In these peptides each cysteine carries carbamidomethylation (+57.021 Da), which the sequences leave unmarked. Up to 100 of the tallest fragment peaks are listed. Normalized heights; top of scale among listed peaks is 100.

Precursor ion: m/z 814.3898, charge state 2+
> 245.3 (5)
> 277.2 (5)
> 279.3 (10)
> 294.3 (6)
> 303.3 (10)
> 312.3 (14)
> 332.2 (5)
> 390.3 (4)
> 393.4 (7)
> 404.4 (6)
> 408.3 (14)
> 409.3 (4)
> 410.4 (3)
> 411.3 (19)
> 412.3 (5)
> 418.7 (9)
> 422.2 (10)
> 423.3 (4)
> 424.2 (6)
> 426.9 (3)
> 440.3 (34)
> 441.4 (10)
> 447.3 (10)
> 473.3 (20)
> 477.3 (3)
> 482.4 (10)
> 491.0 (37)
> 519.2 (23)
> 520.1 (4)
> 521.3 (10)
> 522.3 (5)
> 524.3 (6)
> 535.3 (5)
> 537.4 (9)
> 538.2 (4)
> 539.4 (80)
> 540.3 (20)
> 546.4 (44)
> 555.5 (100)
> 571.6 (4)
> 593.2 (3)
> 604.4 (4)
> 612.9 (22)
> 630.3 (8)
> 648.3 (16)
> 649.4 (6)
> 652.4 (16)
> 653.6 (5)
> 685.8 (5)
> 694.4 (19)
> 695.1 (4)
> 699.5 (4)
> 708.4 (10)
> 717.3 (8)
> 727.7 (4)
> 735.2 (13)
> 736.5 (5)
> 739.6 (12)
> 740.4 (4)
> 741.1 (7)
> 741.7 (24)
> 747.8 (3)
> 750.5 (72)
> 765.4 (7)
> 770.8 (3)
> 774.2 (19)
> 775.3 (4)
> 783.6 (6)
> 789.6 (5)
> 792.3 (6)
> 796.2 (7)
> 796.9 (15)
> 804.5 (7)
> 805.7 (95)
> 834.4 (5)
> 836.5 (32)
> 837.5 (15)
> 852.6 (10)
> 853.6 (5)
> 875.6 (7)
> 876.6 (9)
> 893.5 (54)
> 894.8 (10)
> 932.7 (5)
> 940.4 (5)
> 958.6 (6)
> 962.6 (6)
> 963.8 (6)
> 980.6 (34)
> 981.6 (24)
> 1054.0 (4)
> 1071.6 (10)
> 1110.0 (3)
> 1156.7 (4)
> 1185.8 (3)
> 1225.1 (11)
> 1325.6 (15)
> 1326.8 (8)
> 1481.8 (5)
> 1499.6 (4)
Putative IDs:
* [-17.0265]-QEYDESGPSIVHRK (0.99)
Modified residues: ammonia loss on the N-terminus | Share of listed intensity explained: 62% | Backbone bonds with an ion: 12 of 13 | Order taken from the database: Q1-E2
Labelled peaks:
mz,ion
303.3,y2
440.3,y3
539.4,y4
652.4,y5
739.6,y6
836.5,y7
418.7,y7++
893.5,y8
447.3,y8++
980.6,y9
491.0,y9++
555.5,y10++
612.9,y11++
694.4,y12++
519.2,b4
648.3,b5
735.2,b6
792.3,b7
1325.6,b12
1481.8,b13
422.2,y3-H2O
521.3,y4-H2O
875.6,y8-H2O
962.6,y9-H2O
546.4,y10-H2O++
1499.6,y13-NH3
630.3,b5-H2O
717.3,b6-H2O
774.2,b7-H2O
805.7,precursor-H2O++
441.4,y3 M+1
520.1,b4 M+1
540.3,y4 M+1
649.4,b5 M+1
837.5,y7 M+1
981.6,y9 M+1

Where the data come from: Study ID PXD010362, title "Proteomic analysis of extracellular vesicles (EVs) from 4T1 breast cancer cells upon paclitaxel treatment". Organism of origin: Mus musculus. Sample details: strain: 4T1; material: extracellular vesicles; treatment: vehicle (cremophor); time: 72 h; medium: EV-depleted medium with 5% FBS. Which instrument? LTQ Orbitrap Elite. Fragment m/z values are accurate only to about 0.5.